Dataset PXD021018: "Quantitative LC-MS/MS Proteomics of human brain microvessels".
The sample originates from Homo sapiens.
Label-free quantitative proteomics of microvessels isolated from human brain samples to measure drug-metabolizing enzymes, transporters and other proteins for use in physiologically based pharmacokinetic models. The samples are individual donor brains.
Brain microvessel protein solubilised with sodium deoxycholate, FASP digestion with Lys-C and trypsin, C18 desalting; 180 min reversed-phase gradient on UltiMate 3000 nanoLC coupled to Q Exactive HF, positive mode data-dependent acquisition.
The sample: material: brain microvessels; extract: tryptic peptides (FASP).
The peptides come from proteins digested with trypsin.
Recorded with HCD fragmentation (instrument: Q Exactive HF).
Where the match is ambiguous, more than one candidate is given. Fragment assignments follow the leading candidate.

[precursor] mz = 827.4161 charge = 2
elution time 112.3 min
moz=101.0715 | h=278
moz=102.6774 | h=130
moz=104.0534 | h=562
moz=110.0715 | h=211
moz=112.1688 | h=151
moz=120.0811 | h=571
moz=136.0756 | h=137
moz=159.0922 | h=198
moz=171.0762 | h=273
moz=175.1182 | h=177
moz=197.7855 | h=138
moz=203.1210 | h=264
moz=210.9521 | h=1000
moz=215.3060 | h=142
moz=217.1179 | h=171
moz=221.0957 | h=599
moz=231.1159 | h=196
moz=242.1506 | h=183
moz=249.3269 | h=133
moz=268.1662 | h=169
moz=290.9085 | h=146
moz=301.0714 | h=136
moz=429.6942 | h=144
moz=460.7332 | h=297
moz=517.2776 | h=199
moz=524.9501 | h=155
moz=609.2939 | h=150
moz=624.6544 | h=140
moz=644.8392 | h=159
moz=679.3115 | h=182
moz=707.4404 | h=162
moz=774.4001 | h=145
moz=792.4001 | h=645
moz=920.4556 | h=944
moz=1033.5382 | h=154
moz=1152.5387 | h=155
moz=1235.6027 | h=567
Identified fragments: y2 (221.0957), b6 (679.3115), b7 (792.4001), b8 (920.4556), b8²⁺ (460.7332), b9 (1033.5382), b9²⁺ (517.2776), b11 (1235.6027), b7-H2O (774.4001), b11-H2O²⁺ (609.2939), internal VM-CO (203.1210), internal VM (231.1159), internal LQ (242.1506), Imm-Q (101.0715), Imm-M (104.0534), Imm-H (110.0715)
Shortlist:
1. VQHQDALQISDVVMA: good, 85%
2. another sequence or form: speculative, 15%
PTMs: none
Calculated mass: 1652.8192 Da
Bond coverage: 6 of 14
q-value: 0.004
From protein: Importin subunit beta-1 (KPNB1, Q14974)
Residues: 595-609
Taxon: Homo sapiens
Measured neutral mass: 1652.818 Da